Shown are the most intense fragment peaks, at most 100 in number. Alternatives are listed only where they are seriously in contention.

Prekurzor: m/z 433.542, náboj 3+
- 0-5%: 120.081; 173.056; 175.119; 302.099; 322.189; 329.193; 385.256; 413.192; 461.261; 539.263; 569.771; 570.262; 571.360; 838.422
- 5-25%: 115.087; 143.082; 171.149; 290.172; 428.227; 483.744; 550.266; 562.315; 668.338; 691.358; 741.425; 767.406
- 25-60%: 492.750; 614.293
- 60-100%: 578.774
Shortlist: {"AAGDEFETRFR": "99%"}
Modifications: none
Molecular formula: C56H83N17O19
Intensity explained: 88%
Protein: Bcl-2-like protein 2 (BCL2L2, Q92843)
Protein positions: 48-58
Species: Homo sapiens
Measured neutral mass: 1297.604 Da
Residues whose order the peaks leave open: F6-E7, T8-R9
Peak assignments:
578.774  y9++
492.750  y7++
614.293  y10++
115.087  a2
143.082  b2
428.227  y6++
290.172  y4++
691.358  y5-NH3
550.266  y8++
483.744  y7-H2O++
562.315  y4-NH3
175.119  y1
838.422  y6-NH3
302.099  internal GDE
173.056  internal GD
569.771  y9-H2O++
461.261  y3-NH3
120.081  immonium F
322.189  y2
570.262  y9-NH3++

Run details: The sample derives from Homo sapiens. Digest: trypsin. Ions fragmented via HCD.